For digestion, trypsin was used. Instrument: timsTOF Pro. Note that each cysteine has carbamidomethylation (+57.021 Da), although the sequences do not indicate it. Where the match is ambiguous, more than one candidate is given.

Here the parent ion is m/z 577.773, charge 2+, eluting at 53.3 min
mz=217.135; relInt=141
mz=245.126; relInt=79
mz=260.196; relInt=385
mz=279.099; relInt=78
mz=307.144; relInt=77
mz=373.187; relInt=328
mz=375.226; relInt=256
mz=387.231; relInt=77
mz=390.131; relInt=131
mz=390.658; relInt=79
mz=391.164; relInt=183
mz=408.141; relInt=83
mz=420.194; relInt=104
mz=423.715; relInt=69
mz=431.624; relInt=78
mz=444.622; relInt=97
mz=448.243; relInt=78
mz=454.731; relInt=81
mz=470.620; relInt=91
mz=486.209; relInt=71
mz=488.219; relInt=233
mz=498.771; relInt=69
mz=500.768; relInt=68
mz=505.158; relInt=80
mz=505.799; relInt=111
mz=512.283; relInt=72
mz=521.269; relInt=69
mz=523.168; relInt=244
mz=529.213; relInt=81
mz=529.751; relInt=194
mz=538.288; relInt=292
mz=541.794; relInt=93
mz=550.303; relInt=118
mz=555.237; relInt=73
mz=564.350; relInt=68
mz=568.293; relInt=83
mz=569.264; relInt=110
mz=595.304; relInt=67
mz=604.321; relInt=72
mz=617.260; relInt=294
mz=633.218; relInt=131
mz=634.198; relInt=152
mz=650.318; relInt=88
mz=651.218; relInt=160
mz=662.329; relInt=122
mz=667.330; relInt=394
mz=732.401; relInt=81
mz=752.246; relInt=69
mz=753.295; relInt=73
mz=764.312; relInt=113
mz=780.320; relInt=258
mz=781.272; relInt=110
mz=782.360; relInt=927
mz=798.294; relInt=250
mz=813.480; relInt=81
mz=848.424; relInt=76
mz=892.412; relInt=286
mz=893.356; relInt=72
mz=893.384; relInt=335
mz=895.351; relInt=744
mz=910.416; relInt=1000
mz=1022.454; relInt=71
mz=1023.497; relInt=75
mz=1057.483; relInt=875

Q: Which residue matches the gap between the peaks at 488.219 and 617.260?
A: The separation is 129.041, consistent with glutamate (E) at residue mass 129.043.

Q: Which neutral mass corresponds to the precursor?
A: By the relation M = (m/z − 1.00728) × 2, M is 1153.531 Da.

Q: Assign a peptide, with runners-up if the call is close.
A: PFQDEYDIK
Estimated confidence: secure, 99%

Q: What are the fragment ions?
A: 217.14 a2; 245.13 b2; 260.20 y2; 279.10 int(YD); 373.19 b3; 375.23 y3; 390.13 int(DEY-H2O); 391.16 int(FQD); 408.14 int(DEY); 488.22 b4; 521.27 y4-NH3; 523.17 int(DEYD); 538.29 y4; 569.26 precursor-NH3++; 617.26 b5; 667.33 y5; 780.32 b6; 782.36 y6; 892.41 y7-H2O; 893.38 y7-NH3; 895.35 b7; 910.42 y7; 1057.48 y8

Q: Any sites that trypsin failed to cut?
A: It has none.

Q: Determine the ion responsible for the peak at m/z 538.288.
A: The peak at m/z 538.288 is assigned to y4, which represents the last 4 residues (YDIK), charge 1+.